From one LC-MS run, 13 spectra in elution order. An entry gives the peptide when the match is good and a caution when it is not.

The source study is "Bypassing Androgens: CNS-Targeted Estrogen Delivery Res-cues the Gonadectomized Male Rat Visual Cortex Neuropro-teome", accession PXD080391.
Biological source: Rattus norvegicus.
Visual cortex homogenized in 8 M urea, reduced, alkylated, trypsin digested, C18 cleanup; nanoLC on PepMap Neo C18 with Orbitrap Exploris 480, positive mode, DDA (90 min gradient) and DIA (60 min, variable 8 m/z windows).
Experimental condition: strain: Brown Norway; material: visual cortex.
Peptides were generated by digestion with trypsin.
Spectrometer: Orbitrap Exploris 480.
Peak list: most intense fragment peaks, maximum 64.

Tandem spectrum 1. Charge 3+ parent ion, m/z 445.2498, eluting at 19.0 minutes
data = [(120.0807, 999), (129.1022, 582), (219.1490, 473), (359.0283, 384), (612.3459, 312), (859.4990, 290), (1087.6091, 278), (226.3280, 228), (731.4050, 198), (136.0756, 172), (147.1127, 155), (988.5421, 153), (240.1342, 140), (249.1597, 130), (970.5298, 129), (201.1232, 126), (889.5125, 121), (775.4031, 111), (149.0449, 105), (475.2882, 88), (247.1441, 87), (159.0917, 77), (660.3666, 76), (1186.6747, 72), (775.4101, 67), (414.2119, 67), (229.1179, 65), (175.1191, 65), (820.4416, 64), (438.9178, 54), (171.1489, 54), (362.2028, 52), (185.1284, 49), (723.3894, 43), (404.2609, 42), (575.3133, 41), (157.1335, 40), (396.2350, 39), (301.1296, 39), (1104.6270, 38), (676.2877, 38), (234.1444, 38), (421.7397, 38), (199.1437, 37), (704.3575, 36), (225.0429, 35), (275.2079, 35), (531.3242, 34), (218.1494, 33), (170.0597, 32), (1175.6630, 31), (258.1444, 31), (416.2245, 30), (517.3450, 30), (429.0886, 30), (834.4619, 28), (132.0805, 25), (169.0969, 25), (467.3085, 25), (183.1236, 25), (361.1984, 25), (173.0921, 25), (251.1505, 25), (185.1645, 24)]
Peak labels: -
Best candidate: unidentified

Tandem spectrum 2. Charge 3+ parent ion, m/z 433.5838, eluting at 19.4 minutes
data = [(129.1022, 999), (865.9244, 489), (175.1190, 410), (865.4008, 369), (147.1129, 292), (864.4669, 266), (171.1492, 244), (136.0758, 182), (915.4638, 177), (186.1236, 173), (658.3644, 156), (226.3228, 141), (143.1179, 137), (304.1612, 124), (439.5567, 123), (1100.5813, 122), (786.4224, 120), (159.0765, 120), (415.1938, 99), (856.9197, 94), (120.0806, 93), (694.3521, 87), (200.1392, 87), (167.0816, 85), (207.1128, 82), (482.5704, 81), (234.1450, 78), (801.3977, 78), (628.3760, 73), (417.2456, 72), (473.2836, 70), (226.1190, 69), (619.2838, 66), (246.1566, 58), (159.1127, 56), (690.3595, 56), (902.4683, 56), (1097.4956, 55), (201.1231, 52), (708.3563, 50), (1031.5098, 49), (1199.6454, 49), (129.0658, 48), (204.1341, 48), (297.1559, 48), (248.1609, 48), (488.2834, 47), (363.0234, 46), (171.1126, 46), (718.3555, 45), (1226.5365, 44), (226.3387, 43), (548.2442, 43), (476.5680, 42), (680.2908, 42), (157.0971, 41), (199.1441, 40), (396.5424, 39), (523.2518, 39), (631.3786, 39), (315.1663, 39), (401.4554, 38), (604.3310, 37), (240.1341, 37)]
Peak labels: -
Best candidate: not identified

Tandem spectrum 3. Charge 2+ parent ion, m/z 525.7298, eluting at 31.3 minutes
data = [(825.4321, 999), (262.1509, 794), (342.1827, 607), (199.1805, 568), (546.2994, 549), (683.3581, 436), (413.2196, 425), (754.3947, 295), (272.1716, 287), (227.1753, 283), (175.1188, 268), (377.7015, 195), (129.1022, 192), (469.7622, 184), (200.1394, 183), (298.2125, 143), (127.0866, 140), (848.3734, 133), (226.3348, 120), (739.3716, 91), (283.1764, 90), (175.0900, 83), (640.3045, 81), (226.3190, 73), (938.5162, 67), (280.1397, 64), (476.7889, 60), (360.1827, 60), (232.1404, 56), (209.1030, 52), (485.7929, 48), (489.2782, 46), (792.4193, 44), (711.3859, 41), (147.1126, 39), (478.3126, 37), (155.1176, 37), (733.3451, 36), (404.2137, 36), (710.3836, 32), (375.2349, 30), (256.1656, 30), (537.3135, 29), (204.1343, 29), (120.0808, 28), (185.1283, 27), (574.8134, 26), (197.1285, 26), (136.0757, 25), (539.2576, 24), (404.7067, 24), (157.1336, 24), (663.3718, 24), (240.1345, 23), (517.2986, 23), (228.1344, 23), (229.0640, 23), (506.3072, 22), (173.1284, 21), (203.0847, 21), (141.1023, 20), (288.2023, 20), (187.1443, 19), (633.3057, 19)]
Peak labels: -
Best candidate: no confident match

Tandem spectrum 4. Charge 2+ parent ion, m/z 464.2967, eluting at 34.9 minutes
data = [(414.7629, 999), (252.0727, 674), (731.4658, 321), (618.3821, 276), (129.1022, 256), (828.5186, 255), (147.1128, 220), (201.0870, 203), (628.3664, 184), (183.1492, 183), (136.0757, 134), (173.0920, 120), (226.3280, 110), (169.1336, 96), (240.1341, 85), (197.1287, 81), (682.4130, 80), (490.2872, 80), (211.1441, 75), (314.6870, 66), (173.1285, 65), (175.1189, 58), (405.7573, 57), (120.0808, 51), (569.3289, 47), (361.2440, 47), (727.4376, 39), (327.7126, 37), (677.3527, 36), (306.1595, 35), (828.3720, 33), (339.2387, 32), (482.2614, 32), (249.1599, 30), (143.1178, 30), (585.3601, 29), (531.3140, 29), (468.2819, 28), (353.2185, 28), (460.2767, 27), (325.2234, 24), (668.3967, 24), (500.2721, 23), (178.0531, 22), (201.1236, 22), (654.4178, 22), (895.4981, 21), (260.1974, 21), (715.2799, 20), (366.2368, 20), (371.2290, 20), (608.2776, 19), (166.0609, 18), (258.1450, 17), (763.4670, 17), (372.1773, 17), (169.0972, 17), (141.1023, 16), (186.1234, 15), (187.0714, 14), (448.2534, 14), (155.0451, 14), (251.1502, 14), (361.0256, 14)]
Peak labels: y_1 +K = 147.1128, y_2 +L = 260.1974, y_3 +T = 361.2440, y_7 = 828.5186, y_7++ = 414.7629, b_6 = 668.3967, y_1-H2O = 129.1022, y_6-H2O = 682.4130, y_7-H2O++ = 405.7573, b_2-NH3 = 211.1441, b_7-H2O = 763.4670, internal KEL-H2O = 353.2185, internal KEL = 371.2290, internal KELP = 468.2819
Best candidate: VKELPTLK 0.60

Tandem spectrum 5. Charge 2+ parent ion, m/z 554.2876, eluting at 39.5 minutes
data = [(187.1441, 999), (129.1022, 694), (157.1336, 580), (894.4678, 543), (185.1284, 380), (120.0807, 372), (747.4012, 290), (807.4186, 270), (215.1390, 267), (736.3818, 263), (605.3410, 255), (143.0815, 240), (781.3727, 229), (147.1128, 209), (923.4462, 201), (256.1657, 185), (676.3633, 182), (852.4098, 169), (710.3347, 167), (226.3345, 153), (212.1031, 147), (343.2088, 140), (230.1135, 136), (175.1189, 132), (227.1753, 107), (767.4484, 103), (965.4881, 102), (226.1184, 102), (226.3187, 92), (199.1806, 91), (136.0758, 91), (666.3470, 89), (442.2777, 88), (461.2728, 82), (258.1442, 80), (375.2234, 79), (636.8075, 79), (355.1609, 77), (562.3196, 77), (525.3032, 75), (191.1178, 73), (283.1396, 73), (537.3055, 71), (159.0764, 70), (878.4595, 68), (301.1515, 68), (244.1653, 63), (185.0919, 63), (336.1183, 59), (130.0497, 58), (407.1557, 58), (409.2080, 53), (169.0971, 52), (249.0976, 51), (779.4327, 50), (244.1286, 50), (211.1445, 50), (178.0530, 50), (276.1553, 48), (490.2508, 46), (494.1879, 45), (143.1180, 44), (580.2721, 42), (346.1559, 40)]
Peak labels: y_1 +R = 175.1189, y_3 +PA = 343.2088, y_4 +V = 442.2777, y_5 +Y = 605.3410, y_6 +M = 736.3818, y_7 +A = 807.4186, y_8 +A = 878.4595, y_9 +S = 965.4881, b_2 +AA = 143.0815, b_3 +S = 230.1135, b_4 +A = 301.1515, b_3-H2O = 212.1031, b_4-H2O = 283.1396, immonium Y = 136.0758
Best candidate: AASAAMYVPAR 0.90
PTMs: none; From protein: SH3 and multiple ankyrin repeat domains protein 1 (Shank1, Q9WV48); Protein's organism: Rattus norvegicus
Likely co-fragmented peptide: ALAAAGYDVEK, charge 2, m/z 554.29; its peaks: y_1 = 147.1128, b_2 = 185.1284, b_3 = 256.1657, y_2 = 276.1553, y_3 = 375.2234, y_4 = 490.2508, y_6 = 710.3347, y_7 = 781.3727, y_8 = 852.4098, y_9 = 923.4462

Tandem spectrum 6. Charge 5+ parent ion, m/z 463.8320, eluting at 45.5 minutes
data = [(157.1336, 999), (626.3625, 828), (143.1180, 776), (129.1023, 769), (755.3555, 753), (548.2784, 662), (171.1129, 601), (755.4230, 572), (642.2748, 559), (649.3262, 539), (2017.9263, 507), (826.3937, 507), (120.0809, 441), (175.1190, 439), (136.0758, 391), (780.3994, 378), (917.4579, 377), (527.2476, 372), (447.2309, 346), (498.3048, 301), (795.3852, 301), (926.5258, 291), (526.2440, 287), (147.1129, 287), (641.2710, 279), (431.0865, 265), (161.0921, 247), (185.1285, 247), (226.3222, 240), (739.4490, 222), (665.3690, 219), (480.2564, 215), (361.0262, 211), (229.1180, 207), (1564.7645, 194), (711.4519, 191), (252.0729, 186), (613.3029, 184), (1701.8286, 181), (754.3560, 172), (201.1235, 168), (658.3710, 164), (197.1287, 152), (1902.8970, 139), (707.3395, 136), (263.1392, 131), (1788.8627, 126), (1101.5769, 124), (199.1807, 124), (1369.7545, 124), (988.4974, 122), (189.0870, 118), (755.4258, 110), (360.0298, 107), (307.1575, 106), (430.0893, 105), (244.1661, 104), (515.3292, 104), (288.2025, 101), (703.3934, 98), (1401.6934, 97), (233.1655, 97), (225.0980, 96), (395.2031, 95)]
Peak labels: -
Best candidate: none found
Seems to contain ions of: LRLDQLTTNSAR, charge 3, m/z 463.26; its peaks: y_1 = 175.1190, y_4 = 447.2309, b_4 = 498.3048, y_5 = 548.2784, b_5 = 626.3625, y_6 = 649.3262, b_6 = 739.4490

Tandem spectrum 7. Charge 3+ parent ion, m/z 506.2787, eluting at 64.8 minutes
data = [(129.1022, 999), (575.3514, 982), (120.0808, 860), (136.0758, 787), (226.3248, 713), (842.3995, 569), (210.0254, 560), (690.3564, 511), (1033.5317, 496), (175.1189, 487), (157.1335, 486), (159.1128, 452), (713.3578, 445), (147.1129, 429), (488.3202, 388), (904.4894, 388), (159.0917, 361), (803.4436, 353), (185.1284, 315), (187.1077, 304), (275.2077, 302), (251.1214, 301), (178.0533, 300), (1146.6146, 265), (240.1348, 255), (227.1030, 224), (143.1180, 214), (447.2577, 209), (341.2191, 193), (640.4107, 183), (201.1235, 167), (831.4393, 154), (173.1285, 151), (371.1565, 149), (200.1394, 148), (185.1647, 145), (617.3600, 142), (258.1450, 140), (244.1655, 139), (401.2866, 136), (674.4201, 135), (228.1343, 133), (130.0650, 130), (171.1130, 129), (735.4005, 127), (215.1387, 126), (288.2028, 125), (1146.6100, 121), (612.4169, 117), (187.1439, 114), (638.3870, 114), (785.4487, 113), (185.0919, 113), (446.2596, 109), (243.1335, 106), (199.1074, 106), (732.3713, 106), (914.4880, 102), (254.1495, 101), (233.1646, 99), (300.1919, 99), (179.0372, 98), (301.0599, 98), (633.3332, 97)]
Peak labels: -
Best candidate: not identified
Seems to contain ions of: NLRDVDEVSSLLR, charge 3, m/z 505.94; its peaks: y_1 = 175.1189, b_2 = 228.1343, y_2 = 288.2028, y_3 = 401.2866, y_4 = 488.3202, y_5 = 575.3514, y_6 = 674.4201, b_6 = 713.3578, b_7 = 842.3995

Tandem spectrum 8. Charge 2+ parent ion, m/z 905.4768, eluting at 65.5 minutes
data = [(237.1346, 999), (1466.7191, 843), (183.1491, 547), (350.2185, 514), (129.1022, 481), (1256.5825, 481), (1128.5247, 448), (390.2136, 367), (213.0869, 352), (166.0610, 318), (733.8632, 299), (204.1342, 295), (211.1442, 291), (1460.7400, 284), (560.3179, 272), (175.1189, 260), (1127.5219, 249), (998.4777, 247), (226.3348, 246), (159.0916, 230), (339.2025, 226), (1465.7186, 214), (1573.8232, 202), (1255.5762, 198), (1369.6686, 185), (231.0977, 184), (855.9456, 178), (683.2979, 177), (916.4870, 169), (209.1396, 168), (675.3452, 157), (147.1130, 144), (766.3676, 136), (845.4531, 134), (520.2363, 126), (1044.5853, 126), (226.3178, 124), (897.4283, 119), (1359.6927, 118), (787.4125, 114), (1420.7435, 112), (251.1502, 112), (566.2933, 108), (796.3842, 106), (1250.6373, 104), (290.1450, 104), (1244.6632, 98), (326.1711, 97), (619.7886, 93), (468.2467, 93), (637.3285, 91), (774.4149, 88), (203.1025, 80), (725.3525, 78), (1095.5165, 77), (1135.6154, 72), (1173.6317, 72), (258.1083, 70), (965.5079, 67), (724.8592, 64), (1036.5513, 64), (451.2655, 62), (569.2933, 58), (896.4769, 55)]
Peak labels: -
Best candidate: unidentified

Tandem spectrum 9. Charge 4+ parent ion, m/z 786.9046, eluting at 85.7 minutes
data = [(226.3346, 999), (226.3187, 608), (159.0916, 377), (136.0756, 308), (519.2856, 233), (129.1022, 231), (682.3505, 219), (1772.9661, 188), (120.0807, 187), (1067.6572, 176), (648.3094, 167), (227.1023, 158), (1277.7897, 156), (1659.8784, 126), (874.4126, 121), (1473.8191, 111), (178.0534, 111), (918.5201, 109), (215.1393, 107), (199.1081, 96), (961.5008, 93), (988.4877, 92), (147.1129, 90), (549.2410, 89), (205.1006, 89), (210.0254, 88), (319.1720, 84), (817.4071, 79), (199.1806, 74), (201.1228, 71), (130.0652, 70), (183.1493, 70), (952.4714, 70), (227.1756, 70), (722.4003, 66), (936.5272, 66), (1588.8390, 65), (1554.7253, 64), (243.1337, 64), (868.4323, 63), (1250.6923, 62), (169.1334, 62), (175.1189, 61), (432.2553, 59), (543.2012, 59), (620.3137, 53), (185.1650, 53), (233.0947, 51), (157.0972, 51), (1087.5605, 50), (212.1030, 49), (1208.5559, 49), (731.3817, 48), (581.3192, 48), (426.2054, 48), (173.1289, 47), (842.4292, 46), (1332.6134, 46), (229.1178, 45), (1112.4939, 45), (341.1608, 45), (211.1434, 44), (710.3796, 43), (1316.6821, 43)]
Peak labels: -
Best candidate: no confident match

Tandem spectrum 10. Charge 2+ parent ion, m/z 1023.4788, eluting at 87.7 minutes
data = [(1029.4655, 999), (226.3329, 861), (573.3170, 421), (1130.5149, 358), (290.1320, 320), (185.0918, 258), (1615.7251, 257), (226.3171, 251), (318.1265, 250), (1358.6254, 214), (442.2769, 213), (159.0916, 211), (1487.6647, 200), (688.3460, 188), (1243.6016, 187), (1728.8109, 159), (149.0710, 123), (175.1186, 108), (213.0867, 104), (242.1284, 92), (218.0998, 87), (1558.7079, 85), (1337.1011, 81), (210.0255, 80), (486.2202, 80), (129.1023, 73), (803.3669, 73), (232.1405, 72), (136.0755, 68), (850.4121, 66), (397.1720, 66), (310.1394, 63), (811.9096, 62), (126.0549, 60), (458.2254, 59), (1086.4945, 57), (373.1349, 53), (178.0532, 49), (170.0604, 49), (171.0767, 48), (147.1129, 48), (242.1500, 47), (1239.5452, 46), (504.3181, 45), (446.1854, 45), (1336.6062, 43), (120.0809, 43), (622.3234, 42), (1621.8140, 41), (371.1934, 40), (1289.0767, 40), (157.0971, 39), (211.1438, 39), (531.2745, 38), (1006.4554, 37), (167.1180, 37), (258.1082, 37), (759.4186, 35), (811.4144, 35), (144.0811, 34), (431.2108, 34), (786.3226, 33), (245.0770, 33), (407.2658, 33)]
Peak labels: y_1 +R = 175.1186, y_2 +G = 232.1405, y_4 +PI = 442.2769, y_5 +M = 573.3170, y_6 +D = 688.3460, y_7 +D = 803.3669, y_9 +PE = 1029.4655, y_10 +T = 1130.5149, y_11 +L = 1243.6016, y_12 +D = 1358.6254, y_13 +E = 1487.6647, y_14 +A = 1558.7079, y_15 +G = 1615.7251, y_16 +L = 1728.8109, b_2 +WM = 318.1265, b_3 +L = 431.2108, a_2 = 290.1320, internal PI = 211.1438, internal LGA = 242.1500, internal ED = 245.0770, internal GAE = 258.1082, internal LGAE = 371.1934, internal GAED = 373.1349, immonium W = 159.0916
Best candidate: WMLGAEDLTPEDDMPIGR 0.90
PTMs: none

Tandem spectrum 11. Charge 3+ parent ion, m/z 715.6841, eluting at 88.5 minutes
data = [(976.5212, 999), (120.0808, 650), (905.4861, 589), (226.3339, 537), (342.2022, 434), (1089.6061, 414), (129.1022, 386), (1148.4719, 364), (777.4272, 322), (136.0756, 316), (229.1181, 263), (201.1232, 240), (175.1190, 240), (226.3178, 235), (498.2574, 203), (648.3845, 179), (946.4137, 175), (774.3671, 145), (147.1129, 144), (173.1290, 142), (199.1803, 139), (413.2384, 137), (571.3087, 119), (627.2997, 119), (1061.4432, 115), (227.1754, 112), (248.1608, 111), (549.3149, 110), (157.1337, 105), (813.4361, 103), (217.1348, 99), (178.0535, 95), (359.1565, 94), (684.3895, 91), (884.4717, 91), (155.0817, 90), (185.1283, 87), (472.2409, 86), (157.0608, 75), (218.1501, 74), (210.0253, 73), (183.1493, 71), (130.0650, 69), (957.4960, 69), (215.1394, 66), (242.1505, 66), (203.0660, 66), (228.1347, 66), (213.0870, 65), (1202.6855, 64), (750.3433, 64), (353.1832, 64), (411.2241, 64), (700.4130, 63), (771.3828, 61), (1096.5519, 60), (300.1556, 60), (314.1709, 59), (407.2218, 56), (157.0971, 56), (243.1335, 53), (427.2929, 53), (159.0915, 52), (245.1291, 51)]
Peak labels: y_1 +K = 147.1129, y_2 +T = 248.1608, y_3 +Y = 411.2241, y_4 +S = 498.2574, y_5 +E = 627.2997, y_6 +F = 774.3671, y_8 +GD = 946.4137, b_2 +VT = 201.1232, b_5 +EQL = 571.3087, b_6 +I = 684.3895, b_7 +E = 813.4361, b_8 +A = 884.4717, y_1-H2O = 129.1022, a_2 = 173.1290, internal IEA = 314.1709, internal TEQ = 359.1565, internal TEQL = 472.2409, immonium F = 120.0808, immonium Y = 136.0756
Best candidate: VTEQLIEAISNGDFESYTK as its M+1 isotope 0.90
PTMs: none

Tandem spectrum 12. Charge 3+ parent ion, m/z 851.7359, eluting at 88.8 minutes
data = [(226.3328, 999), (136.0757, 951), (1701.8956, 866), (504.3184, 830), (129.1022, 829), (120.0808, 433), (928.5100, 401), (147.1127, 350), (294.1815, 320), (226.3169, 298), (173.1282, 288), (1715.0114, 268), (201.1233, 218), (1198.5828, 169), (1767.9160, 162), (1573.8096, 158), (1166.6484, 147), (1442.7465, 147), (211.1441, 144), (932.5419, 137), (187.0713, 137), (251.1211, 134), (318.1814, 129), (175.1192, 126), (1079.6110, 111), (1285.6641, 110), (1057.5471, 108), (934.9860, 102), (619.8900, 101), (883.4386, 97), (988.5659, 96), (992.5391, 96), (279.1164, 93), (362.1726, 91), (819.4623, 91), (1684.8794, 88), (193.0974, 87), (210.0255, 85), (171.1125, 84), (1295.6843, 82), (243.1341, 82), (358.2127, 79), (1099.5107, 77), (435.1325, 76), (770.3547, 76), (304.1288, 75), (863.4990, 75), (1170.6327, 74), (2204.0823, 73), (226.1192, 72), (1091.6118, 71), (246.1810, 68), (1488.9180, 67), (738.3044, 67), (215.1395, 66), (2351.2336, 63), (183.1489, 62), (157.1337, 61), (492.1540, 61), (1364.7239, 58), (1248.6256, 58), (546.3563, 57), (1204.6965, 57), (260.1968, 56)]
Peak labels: -
Best candidate: none found
Seems to contain ions of: KMFESFIESVPLFK, charge 2, m/z 851.45; its peaks: y_1 = 147.1127, y_2 = 294.1815, y_4 = 504.3184, b_6 = 770.3547, y_7 = 819.4623, b_7 = 883.4386, y_8 = 932.5419, y_9 = 1079.6110, b_9 = 1099.5107, y_10 = 1166.6484, b_10 = 1198.5828, y_11 = 1295.6843

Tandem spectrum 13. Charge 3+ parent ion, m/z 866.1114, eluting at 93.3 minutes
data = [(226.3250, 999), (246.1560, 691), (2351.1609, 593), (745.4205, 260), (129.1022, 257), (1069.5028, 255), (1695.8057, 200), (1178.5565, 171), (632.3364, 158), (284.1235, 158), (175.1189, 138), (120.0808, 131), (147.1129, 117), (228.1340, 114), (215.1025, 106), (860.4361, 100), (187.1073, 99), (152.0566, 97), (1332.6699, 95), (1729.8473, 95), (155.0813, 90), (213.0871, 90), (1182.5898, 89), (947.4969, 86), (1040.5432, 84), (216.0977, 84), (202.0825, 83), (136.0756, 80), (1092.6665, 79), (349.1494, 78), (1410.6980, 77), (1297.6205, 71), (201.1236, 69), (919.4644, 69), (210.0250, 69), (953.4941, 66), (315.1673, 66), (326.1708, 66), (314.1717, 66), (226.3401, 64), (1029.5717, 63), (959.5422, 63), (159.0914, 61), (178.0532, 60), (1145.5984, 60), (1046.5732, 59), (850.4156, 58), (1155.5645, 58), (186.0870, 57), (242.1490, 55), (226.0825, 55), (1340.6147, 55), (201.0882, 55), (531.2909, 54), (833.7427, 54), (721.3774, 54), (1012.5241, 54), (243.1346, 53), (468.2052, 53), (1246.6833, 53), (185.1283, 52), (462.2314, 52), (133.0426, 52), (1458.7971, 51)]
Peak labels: -
Best candidate: unassigned
Seems to contain ions of: LNEDMAC[Carbamidomethyl]SVAGITSDANVLTNELR, charge 3, m/z 865.08; its peaks: y_1 = 175.1189, b_2 = 228.1340, y_4 = 531.2909, y_5 = 632.3364, y_6 = 745.4205, y_9 = 1029.5717, y_12 = 1332.6699